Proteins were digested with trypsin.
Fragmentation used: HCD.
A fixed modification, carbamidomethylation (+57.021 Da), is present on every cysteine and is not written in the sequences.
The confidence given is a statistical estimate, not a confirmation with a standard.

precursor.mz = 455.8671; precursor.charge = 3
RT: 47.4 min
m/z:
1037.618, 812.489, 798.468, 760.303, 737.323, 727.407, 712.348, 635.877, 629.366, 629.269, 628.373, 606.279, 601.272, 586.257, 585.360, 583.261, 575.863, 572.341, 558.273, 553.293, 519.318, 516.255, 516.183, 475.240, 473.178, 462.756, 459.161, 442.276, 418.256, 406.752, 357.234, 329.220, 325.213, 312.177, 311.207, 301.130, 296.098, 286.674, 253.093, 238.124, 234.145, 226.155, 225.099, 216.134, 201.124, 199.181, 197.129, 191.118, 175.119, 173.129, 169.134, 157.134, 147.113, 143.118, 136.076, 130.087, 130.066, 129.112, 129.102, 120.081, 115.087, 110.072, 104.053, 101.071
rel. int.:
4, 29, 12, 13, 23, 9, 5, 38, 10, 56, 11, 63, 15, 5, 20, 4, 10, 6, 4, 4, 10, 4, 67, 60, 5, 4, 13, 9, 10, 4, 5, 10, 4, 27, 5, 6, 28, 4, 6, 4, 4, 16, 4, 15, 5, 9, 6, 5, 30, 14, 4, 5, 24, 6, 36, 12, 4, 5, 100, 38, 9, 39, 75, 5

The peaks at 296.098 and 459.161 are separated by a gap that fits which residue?
Difference 163.063, in line with tyrosine (Y) (residue mass 163.063).

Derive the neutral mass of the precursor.
It comes to 1364.579 Da, via (m/z − 1.00728) × 3.

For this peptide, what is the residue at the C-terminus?
Arginine, written R.

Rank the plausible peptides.
(+43.01)-DHYGIMMYHR 99%

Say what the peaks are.
104.053: imm(M), 110.072: imm(H), 129.112: imm(R), 136.076: imm(Y), 175.119: y(1), 238.124: y(3)^2+, 296.098: b(2), 301.130: int HY, 312.177: y(2), 459.161: b(3), 475.240: y(3), 516.183: b(4), 601.272: a(5), 606.279: y(4), 629.269: b(5), 737.323: y(5), 760.303: b(6)